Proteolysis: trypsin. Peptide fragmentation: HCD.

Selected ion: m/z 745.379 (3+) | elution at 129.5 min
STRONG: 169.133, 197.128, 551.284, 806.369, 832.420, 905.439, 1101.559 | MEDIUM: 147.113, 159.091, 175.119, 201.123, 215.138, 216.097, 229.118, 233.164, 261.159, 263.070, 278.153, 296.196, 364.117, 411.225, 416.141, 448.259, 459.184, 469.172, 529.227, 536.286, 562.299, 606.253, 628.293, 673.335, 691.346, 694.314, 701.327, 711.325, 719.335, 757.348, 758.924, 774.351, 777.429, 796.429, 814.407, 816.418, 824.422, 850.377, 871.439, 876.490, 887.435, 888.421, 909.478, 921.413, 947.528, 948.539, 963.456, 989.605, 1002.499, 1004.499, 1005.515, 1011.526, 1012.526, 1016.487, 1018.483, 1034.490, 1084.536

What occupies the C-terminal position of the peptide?
That is lysine (K).

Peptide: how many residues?
20 amino acid residues.

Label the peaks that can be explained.
147.11 [y1]; 278.15 [y2]; 448.26 [y4]; 562.30 [y5]; 691.35 [y6]; 806.37 [y7]; 905.44 [y8]; 1004.50 [y9]; 1101.56 [y10]; 551.28 [y10++]; 261.16 [b2]; 719.34 [b6]; 832.42 [b7]; 963.46 [b8]; 1034.49 [b9]; 673.34 [y6-H2O]; 887.44 [y8-H2O]; 888.42 [y8-NH3]; 1084.54 [y10-NH3]; 701.33 [b6-H2O]; 814.41 [b7-H2O]; 1016.49 [b9-H2O]; 233.16 [a2]; 169.13 [int(VP-CO)]; 197.13 [int(VP)]; 201.12 [int(DL-CO)]; 216.10 [int(SQ)]; 229.12 [int(DL)]; 296.20 [int(VPV)]; 411.23 [int(PVVD)]; 416.14 [int(DENG)]; 459.18 [int(SQQD)]

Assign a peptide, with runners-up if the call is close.
IFSQQDLMAVPVVDENGIMK
Certainty: 99%